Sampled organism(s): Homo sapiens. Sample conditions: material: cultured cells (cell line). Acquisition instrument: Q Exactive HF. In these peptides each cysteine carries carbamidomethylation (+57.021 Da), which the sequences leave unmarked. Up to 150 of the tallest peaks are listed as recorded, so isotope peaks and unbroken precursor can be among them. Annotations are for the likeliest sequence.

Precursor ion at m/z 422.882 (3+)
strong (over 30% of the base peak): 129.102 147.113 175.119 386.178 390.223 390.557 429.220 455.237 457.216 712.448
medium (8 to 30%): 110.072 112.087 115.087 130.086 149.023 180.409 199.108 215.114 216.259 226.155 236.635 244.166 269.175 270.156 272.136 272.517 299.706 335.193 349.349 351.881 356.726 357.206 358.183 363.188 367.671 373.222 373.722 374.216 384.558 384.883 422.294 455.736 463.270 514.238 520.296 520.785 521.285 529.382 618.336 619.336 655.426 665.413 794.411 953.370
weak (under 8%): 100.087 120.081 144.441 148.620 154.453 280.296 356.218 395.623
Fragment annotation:
147.113 y1 +K
529.382 y4 +LRL
272.136 b2 +DR
386.178 b4 +GG
457.216 b5 +A
514.238 b6 +G
129.102 y1-H2O
130.086 y1-NH3
299.706 y5-H3PO4++
655.426 y6-H3PO4
712.448 y7-H3PO4
356.726 y7-H3PO4++
455.237 b10-H3PO4++
358.183 a4
429.220 a5
390.223 precursor-H3PO4+++
112.087 imm(R-NH3)
390.557 precursor-H3PO4+++ iso1
455.736 b10-H3PO4++ iso1
Ranked matches:
  DRGGAGGS(+79.97)LRLK: 99%
Calculated mass: 1265.6241 Da
Taxon: Homo sapiens
Measured neutral mass: 1265.624 Da
Residues whose order the peaks leave open: D1-R2, G7-S8, L9-L11